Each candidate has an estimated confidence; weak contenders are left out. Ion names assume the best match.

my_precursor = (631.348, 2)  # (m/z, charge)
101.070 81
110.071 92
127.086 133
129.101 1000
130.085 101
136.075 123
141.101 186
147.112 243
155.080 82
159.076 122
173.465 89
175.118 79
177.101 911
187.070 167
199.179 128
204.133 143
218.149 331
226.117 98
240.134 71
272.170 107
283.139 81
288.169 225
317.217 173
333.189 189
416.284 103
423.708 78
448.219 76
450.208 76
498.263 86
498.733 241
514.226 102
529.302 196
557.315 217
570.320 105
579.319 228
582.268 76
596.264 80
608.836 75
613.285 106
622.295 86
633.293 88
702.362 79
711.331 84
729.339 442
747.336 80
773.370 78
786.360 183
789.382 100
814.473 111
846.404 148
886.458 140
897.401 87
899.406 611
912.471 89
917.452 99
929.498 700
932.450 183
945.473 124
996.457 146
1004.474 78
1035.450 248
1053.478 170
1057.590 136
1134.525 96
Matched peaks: y1 +K (147.112), y2 +A (218.149), y3 +V (317.217), y4 +V (416.284), y8 (814.473), y9 +D (929.498), y10 +K (1057.590), y10^2 (529.302), b2 +(cam)-FK (333.189), b3 +D (448.219), b5 +NA (633.293), b6 +N (747.336), b7 +V (846.404), b7^2 (423.708), b8 +V (945.473), y1-H2O (129.101), y1-NH3 (130.085), y9-NH3 (912.471), a1 (177.101)
Shortlist:
- (cam)-FKDNANVVVAK: 0.75
Measured neutral mass: 1260.681 Da

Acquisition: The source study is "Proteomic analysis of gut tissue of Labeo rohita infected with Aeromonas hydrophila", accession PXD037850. The sample derives from Labeo rohita. The sample: material: intestine tissue; treatment: vehicle (PBS injection); time: 48 hours post infection. Cleaved with trypsin. Instrument and fragmentation method: Orbitrap Fusion, HCD.